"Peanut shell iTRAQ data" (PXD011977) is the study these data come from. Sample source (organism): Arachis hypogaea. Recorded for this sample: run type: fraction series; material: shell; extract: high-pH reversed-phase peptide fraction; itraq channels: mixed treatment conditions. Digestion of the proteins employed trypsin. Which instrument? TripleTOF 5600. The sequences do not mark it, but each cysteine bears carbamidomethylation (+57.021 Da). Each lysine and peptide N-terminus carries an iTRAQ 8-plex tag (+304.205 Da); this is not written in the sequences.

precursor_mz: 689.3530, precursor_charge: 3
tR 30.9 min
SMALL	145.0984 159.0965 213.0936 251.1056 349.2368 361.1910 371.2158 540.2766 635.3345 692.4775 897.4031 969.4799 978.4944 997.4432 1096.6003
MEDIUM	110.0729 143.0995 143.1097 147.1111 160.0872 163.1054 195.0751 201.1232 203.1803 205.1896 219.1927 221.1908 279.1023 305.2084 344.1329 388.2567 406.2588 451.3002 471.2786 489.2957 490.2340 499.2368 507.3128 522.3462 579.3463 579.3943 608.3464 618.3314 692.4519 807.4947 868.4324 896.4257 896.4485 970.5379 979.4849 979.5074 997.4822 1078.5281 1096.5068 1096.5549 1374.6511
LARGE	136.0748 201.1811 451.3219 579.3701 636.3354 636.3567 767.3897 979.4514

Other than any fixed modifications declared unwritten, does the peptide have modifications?
No, nothing to report.

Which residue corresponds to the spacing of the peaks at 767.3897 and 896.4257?
The gap is 129.0360, which matches glutamate (E), residue mass 129.0426.

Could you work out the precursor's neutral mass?
2065.037 Da, the result of (m/z minus 1.00728) times 3.

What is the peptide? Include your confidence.
- TTEMETVYDLGAK (prob. 99%)

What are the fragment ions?
y1 at 451.3219, y2 at 522.3462, y3 at 579.3701, y4 at 692.4519, y5 at 807.4947, y6 at 970.5379, b1 at 406.2588, b2 at 507.3128, b3 at 636.3567, b4 at 767.3897, b5 at 896.4257, b6 at 997.4822, b7 at 1096.5549, b9 at 1374.6511, b2-H2O at 489.2957, b3-H2O at 618.3314, b6-H2O at 979.4849, b7-H2O at 1078.5281, a3 at 608.3464, a5 at 868.4324, a6 at 969.4799, internal-TV at 201.1232, immonium Y at 136.0748

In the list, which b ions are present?
b1, b2, b3, b4, b5, b6, b7 and b9.